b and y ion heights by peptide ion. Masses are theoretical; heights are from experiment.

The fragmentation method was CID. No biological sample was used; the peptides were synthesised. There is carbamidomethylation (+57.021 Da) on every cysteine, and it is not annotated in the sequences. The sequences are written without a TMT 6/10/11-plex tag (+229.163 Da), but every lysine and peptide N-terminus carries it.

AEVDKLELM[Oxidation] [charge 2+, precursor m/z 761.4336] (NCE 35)
301.207 = 3% <b1+>; 430.250 = 11% <b2+>; 501.305 = 13% <b5++>
529.318 = 5% <b3+>; 557.847 = 18% <b6++>; 622.369 = 100% <b7++>
644.345 = 55% <b4+>; 678.911 = 90% <b8++>; 878.522 = 24% <y5+>
993.549 = 3% <y6+>; 1001.603 = 2% <b5+>; 1092.617 = 5% <y7+>
1114.687 = 3% <b6+>; 1221.660 = 3% <y8+>; 1243.730 = 3% <b7+>

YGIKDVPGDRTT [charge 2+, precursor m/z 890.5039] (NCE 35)
377.214 = 13% <y3+>; 393.234 = 3% <b1+>; 450.255 = 2% <b2+>
549.263 = 2% <y5+>; 563.339 = 3% <b3+>; 567.850 = 2% <b6++>
644.887 = 2% <b8++>; 646.315 = 21% <y6+>; 665.880 = 2% <y10++>
694.391 = 5% <y11++>; 702.400 = 12% <b9++>; 745.384 = 85% <y7+>
780.451 = 13% <b10++>; 830.975 = 11% <b11++>; 860.411 = 16% <y8+>
920.597 = 5% <b4+>; 1035.624 = 100% <b5+>; 1134.692 = 14% <b6+>
1217.669 = 2% <y9+>; 1231.745 = 1% <b7+>; 1387.774 = 3% <y11+>
1403.793 = 18% <b9+>

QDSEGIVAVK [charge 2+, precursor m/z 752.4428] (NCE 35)
358.229 = 2% <b1+>; 376.276 = 100% <y1+>; 379.771 = 1% <y5++>
408.281 = 2% <y6++>; 472.803 = 4% <y7++>; 473.256 = 19% <b2+>
475.344 = 12% <y2+>; 516.319 = 5% <y8++>; 546.381 = 87% <y3+>
560.288 = 6% <b3+>; 573.832 = 5% <y9++>; 645.450 = 88% <y4+>
746.352 = 1% <b5+>; 758.534 = 3% <y5+>; 815.555 = 4% <y6+>
859.436 = 37% <b6+>; 944.598 = 8% <y7+>; 958.504 = 12% <b7+>
1029.541 = 14% <b8+>; 1031.630 = 8% <y8+>; 1128.610 = 83% <b9+>
1146.657 = 25% <y9+>

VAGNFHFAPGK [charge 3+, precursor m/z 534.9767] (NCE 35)
265.679 = 2% <y3++>; 374.731 = 1% <y5++>; 376.276 = 17% <y1+>
428.237 = 100% <b6++>; 433.297 = 5% <y2+>; 443.261 = 3% <y6++>
501.772 = 100% <b7++>; 516.795 = 2% <y7++>; 530.350 = 70% <y3+>
571.340 = 4% <b4+>; 601.387 = 34% <y4+>; 602.327 = 5% <y9++>
614.327 = 1% <b10++>; 637.846 = 1% <y10++>; 718.409 = 29% <b5+>
748.456 = 18% <y5+>; 855.467 = 3% <b6+>

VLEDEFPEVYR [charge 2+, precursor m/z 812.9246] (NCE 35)
329.239 = 24% <b1+>; 338.182 = 3% <y2+>; 437.251 = 23% <y3+>
442.323 = 14% <b2+>; 566.293 = 3% <y4+>; 571.365 = 23% <b3+>
663.346 = 17% <y5+>; 686.392 = 100% <b4+>; 815.435 = 6% <b5+>
939.457 = 72% <y7+>; 962.503 = 38% <b6+>; 1054.484 = 24% <y8+>
1183.527 = 16% <y9+>; 1188.599 = 25% <b8+>; 1287.667 = 12% <b9+>
1296.611 = 39% <y10+>; 1450.730 = 10% <b10+>